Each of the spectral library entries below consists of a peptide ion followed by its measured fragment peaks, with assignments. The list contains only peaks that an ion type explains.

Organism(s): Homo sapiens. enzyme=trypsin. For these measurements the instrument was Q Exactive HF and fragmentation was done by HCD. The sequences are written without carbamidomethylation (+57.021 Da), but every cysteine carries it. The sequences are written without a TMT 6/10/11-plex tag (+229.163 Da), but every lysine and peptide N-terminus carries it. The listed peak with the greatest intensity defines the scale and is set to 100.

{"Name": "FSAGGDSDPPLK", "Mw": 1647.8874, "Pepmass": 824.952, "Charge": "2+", "peakList": [
  {"peak_mz": 683.465, "i": 100, "label": "y4"},
  {"peak_mz": 230.170, "i": 74, "label": "intact tag"},
  {"peak_mz": 966.437, "i": 46, "label": "b8"},
  {"peak_mz": 586.413, "i": 31, "label": "y3"},
  {"peak_mz": 376.276, "i": 31, "label": "y1"},
  {"peak_mz": 764.378, "i": 22, "label": "b6"},
  {"peak_mz": 377.239, "i": 20, "label": "b1"},
  {"peak_mz": 464.271, "i": 18, "label": "b2"},
  {"peak_mz": 349.244, "i": 12, "label": "a1"},
  {"peak_mz": 535.308, "i": 11, "label": "b3"},
  {"peak_mz": 489.360, "i": 8, "label": "y2"},
  {"peak_mz": 436.276, "i": 6, "label": "a2"},
  {"peak_mz": 507.313, "i": 6, "label": "a3"},
  {"peak_mz": 948.427, "i": 5, "label": "b8-H2O"},
  {"peak_mz": 851.408, "i": 5, "label": "b7"},
  {"peak_mz": 592.329, "i": 5, "label": "b4"},
  {"peak_mz": 649.352, "i": 3, "label": "b5"},
  {"peak_mz": 665.455, "i": 3, "label": "y4-H2O"},
  {"peak_mz": 120.081, "i": 3, "label": "Imm-F"},
  {"peak_mz": 308.197, "i": 3, "label": "PPL internal"},
  {"peak_mz": 446.259, "i": 2, "label": "b2-H2O"},
  {"peak_mz": 195.113, "i": 2, "label": "PP internal"}
]}
Confidence: 0.99

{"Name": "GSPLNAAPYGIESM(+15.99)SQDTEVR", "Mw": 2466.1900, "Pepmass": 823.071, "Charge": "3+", "peakList": [
  {"peak_mz": 698.403, "i": 100, "label": "b5"},
  {"peak_mz": 769.440, "i": 72, "label": "b6"},
  {"peak_mz": 840.477, "i": 63, "label": "b7"},
  {"peak_mz": 584.361, "i": 61, "label": "b4"},
  {"peak_mz": 374.224, "i": 58, "label": "b2"},
  {"peak_mz": 233.128, "i": 53, "label": "PY-CO internal"},
  {"peak_mz": 318.145, "i": 48, "label": "PYG internal"},
  {"peak_mz": 274.187, "i": 36, "label": "y2"},
  {"peak_mz": 504.277, "i": 33, "label": "y4"},
  {"peak_mz": 175.119, "i": 29, "label": "y1"},
  {"peak_mz": 1004.464, "i": 28, "label": "y9-CH4SO"},
  {"peak_mz": 741.446, "i": 27, "label": "a6"},
  {"peak_mz": 1133.507, "i": 22, "label": "y10-CH4SO"},
  {"peak_mz": 834.395, "i": 22, "label": "y7"},
  {"peak_mz": 261.123, "i": 21, "label": "PY internal"},
  {"peak_mz": 385.224, "i": 19, "label": "y3-H2O"},
  {"peak_mz": 230.170, "i": 17, "label": "intact tag"},
  {"peak_mz": 812.483, "i": 16, "label": "a7"},
  {"peak_mz": 403.233, "i": 16, "label": "y3"},
  {"peak_mz": 556.366, "i": 16, "label": "a4"},
  {"peak_mz": 670.408, "i": 16, "label": "a5"},
  {"peak_mz": 1303.612, "i": 15, "label": "y12-CH4SO"},
  {"peak_mz": 136.076, "i": 11, "label": "Imm-Y"},
  {"peak_mz": 346.229, "i": 11, "label": "a2"},
  {"peak_mz": 619.304, "i": 10, "label": "y5"},
  {"peak_mz": 1563.729, "i": 10, "label": "y14-CH4SO"},
  {"peak_mz": 917.432, "i": 9, "label": "y8-CH4SO"},
  {"peak_mz": 747.363, "i": 9, "label": "y6"},
  {"peak_mz": 143.118, "i": 8, "label": "GI-CO internal"},
  {"peak_mz": 158.092, "i": 8, "label": "y1-NH3"},
  {"peak_mz": 325.187, "i": 8, "label": "PLN internal"},
  {"peak_mz": 287.192, "i": 7, "label": "b1"},
  {"peak_mz": 1068.461, "i": 7, "label": "y9"},
  {"peak_mz": 1157.615, "i": 6, "label": "b10"},
  {"peak_mz": 257.161, "i": 5, "label": "y2-NH3"},
  {"peak_mz": 471.277, "i": 5, "label": "b3"},
  {"peak_mz": 171.113, "i": 5, "label": "GI internal"},
  {"peak_mz": 1466.674, "i": 5, "label": "y13-CH4SO"},
  {"peak_mz": 1246.592, "i": 5, "label": "y11-CH4SO"},
  {"peak_mz": 431.229, "i": 4, "label": "PYGI internal"},
  {"peak_mz": 1197.506, "i": 4, "label": "y10"},
  {"peak_mz": 186.087, "i": 4, "label": "NA internal"},
  {"peak_mz": 356.213, "i": 4, "label": "b2-H2O"},
  {"peak_mz": 730.335, "i": 3, "label": "y6-NH3"},
  {"peak_mz": 560.270, "i": 3, "label": "PYGIE internal"},
  {"peak_mz": 221.092, "i": 3, "label": "YG internal"}
]}
Confidence: 0.99

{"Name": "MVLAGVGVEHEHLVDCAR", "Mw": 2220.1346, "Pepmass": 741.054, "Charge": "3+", "peakList": [
  {"peak_mz": 230.170, "i": 100, "label": "intact tag"},
  {"peak_mz": 110.072, "i": 94, "label": "Imm-H"},
  {"peak_mz": 701.422, "i": 57, "label": "b5"},
  {"peak_mz": 857.512, "i": 51, "label": "b7"},
  {"peak_mz": 406.187, "i": 49, "label": "y3"},
  {"peak_mz": 870.425, "i": 43, "label": "y7"},
  {"peak_mz": 175.119, "i": 36, "label": "y1"},
  {"peak_mz": 733.365, "i": 33, "label": "y6"},
  {"peak_mz": 460.279, "i": 31, "label": "b2"},
  {"peak_mz": 573.364, "i": 29, "label": "b3"},
  {"peak_mz": 644.400, "i": 26, "label": "b4"},
  {"peak_mz": 361.211, "i": 25, "label": "b1"},
  {"peak_mz": 267.109, "i": 25, "label": "EH internal"},
  {"peak_mz": 620.283, "i": 25, "label": "y5"},
  {"peak_mz": 1085.623, "i": 24, "label": "b9"},
  {"peak_mz": 249.098, "i": 23, "label": "EH-H2O internal"},
  {"peak_mz": 800.490, "i": 22, "label": "b6"},
  {"peak_mz": 999.468, "i": 19, "label": "y8"},
  {"peak_mz": 956.581, "i": 16, "label": "b8"},
  {"peak_mz": 158.093, "i": 13, "label": "y1-NH3"},
  {"peak_mz": 1136.527, "i": 11, "label": "y9"},
  {"peak_mz": 611.845, "i": 11, "label": "b10(2+)"},
  {"peak_mz": 251.150, "i": 10, "label": "HL internal"},
  {"peak_mz": 521.213, "i": 10, "label": "y4"},
  {"peak_mz": 333.216, "i": 10, "label": "a1"},
  {"peak_mz": 432.284, "i": 9, "label": "a2"},
  {"peak_mz": 223.155, "i": 8, "label": "HL-CO internal"},
  {"peak_mz": 772.495, "i": 8, "label": "a6"},
  {"peak_mz": 676.365, "i": 8, "label": "b11(2+)"},
  {"peak_mz": 239.114, "i": 8, "label": "EH-CO internal"},
  {"peak_mz": 981.458, "i": 8, "label": "y8-H2O"},
  {"peak_mz": 380.193, "i": 7, "label": "EHL internal"},
  {"peak_mz": 133.043, "i": 7, "label": "Imm-C(cam)"}
]}
Confidence: 0.99

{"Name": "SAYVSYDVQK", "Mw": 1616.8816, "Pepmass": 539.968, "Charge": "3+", "peakList": [
  {"peak_mz": 551.303, "i": 100, "label": "b3"},
  {"peak_mz": 136.076, "i": 97, "label": "Imm-Y"},
  {"peak_mz": 376.276, "i": 65, "label": "y1"},
  {"peak_mz": 388.239, "i": 56, "label": "b2"},
  {"peak_mz": 504.334, "i": 55, "label": "y2"},
  {"peak_mz": 650.371, "i": 48, "label": "b4"},
  {"peak_mz": 230.170, "i": 45, "label": "intact tag"},
  {"peak_mz": 223.108, "i": 37, "label": "SY-CO internal"},
  {"peak_mz": 719.393, "i": 30, "label": "b5-H2O"},
  {"peak_mz": 523.308, "i": 28, "label": "a3"},
  {"peak_mz": 487.308, "i": 27, "label": "y2-NH3"},
  {"peak_mz": 737.403, "i": 23, "label": "b5"},
  {"peak_mz": 317.202, "i": 19, "label": "b1"},
  {"peak_mz": 1015.493, "i": 19, "label": "b7"},
  {"peak_mz": 603.403, "i": 18, "label": "y3"},
  {"peak_mz": 360.244, "i": 14, "label": "a2"},
  {"peak_mz": 187.108, "i": 14, "label": "VS internal"},
  {"peak_mz": 622.376, "i": 12, "label": "a4"},
  {"peak_mz": 251.103, "i": 12, "label": "SY internal"},
  {"peak_mz": 279.098, "i": 11, "label": "YD internal"},
  {"peak_mz": 718.429, "i": 11, "label": "y4"},
  {"peak_mz": 366.129, "i": 7, "label": "SYD internal"},
  {"peak_mz": 244.158, "i": 7, "label": "y2-NH3(2+)"},
  {"peak_mz": 486.324, "i": 7, "label": "y2-H2O"},
  {"peak_mz": 709.408, "i": 5, "label": "a5"},
  {"peak_mz": 289.207, "i": 5, "label": "a1"},
  {"peak_mz": 370.229, "i": 4, "label": "b2-H2O"},
  {"peak_mz": 233.092, "i": 3, "label": "SY-H2O internal"},
  {"peak_mz": 169.097, "i": 3, "label": "VS-H2O internal"},
  {"peak_mz": 359.249, "i": 2, "label": "y1-NH3"},
  {"peak_mz": 701.403, "i": 2, "label": "y4-NH3"}
]}
Confidence: 0.99